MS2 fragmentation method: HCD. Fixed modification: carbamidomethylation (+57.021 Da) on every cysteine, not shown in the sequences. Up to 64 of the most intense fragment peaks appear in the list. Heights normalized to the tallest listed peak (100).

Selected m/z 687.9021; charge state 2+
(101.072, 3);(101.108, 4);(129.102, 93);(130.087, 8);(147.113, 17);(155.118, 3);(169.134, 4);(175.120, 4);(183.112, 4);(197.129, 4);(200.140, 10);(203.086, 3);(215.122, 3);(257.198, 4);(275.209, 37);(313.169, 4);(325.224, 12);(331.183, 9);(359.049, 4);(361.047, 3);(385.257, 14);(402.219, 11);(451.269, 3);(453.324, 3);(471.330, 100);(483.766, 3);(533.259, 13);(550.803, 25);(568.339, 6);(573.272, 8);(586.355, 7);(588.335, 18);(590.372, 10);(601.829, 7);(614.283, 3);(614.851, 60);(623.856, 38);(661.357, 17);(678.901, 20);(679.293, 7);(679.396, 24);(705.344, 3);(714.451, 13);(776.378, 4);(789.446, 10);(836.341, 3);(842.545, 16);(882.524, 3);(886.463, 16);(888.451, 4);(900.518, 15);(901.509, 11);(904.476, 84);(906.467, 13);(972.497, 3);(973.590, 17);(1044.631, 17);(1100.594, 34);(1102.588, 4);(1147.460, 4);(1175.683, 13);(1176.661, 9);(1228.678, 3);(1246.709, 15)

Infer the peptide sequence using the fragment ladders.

The neutral mass is 1373.790 Da for the 2+ precursor at m/z 687.9021.

y ions in order from the C-terminus, measured from water plus a proton (19.018):
y1 147.113: +128.095 = K
y2 275.209: +128.096 = K
y4 471.330: +196.121 = possibly P + V
y5 586.355: +115.025 = D
y6 714.451: +128.096 = K
y7 842.545: +128.094 = K
y8 973.590: +131.045 = M
y9 1044.631: +71.041 = A
y10 1175.683: +131.052 = M
y11 1246.709: +71.026 = A
Mass difference, last y ion to MH+: 128.09 = K

b series, N-terminal end first, starting from the mass of a proton (1.007):
b2 200.140: +199.133 = possibly A + K
b3 331.183: +131.043 = M
b4 402.219: +71.036 = A
b5 533.259: +131.040 = M
b6 661.357: +128.098 = K
b7 789.446: +128.089 = K
b8 904.476: +115.030 = D
b10 1100.594: +196.118 = possibly P + V
b11 1228.678: +128.084 = K
MH+ minus water minus the last b ion: 128.11 = K

Result: KAMAMKKD{196.118}KK, incomplete where a mass is shown.

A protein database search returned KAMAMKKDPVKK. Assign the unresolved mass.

The gap of 196.118 is PV, calculated 196.121.
Its calculated mass is 1373.789 Da, and the precursor gives 1373.790.

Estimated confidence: near certain
Assignments: 101.108: a1; 129.102: y1-18; 130.087: y1-17; 147.113: y1; 169.134: int. PV-28; 183.112: b2-17; 197.129: int. PV; 200.140: b2; 203.086: int. AM; 257.198: y2-18; 275.209: y2; 313.169: b3-18; 325.224: int. PVK; 331.183: b3; 402.219: b4; 471.330: y4; 533.259: b5; 550.803: b10^2; 568.339: y5-18; 586.355: y5; 588.335: y10^2; 614.851: b11^2; 623.856: y11^2; 661.357: b6; 678.901: precursor-18^2; 679.396: precursor-17^2; 714.451: y6; 789.446: b7; 842.545: y7; 886.463: b8-18; 904.476: b8; 973.590: y8; 1044.631: y9; 1100.594: b10; 1175.683: y10; 1228.678: b11; 1246.709: y11